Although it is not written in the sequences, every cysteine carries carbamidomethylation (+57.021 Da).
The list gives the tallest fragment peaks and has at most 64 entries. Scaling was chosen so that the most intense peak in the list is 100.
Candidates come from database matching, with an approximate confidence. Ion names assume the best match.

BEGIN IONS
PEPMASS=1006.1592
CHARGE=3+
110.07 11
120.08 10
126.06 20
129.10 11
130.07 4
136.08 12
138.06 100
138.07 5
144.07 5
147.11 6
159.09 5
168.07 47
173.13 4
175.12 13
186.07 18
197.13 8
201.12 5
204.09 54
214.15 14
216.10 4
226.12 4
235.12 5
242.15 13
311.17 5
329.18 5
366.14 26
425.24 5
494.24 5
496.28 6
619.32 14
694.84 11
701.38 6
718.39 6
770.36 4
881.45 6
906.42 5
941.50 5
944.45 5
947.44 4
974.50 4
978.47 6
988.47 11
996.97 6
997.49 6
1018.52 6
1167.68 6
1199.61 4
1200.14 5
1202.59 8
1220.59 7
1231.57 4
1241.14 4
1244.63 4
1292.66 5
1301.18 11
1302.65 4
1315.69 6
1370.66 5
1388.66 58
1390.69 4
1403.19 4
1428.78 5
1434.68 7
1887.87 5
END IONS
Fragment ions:
mz,ion
110.07,immonium H
120.08,immonium F
129.10,y1-H2O
136.08,immonium Y
147.11,y1
214.15,a2
242.15,b2
311.17,b3-H2O
329.18,b3
425.24,b4-NH3
496.28,b5-NH3
619.32,y6
694.84,y13 2+
718.39,y7
881.45,y8
944.45,y18 2+
1018.52,y9
1220.59,y11
1370.66,y13-H2O
1388.66,y13
1887.87,y18
Candidate: QLSLAESEASLGNTNIPASDHYVGPNGFK
Confidence: highly likely, 90%
Other possibilities: none
PTMs: none
Mass error: -0.5 ppm
Explained intensity: 32%
From protein: Laminin subunit gamma-2 (LAMC2, Q13753)
Specificity: one end was not made by the enzyme
Residues the ladder does not order: Q1-L2, L4-L11, G12-I16, P17-A18, S19-D20, G24-F28

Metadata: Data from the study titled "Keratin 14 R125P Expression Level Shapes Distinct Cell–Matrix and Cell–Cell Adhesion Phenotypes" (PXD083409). Source species: Homo sapiens. Experimental condition: material: integrin adhesion complexes from keratinocytes; time: 72 h culture; extract: DTBP-crosslinked integrin adhesion complex isolation, in-gel trypsin digestion. The digestion used trypsin. Acquired on Q Exactive HF.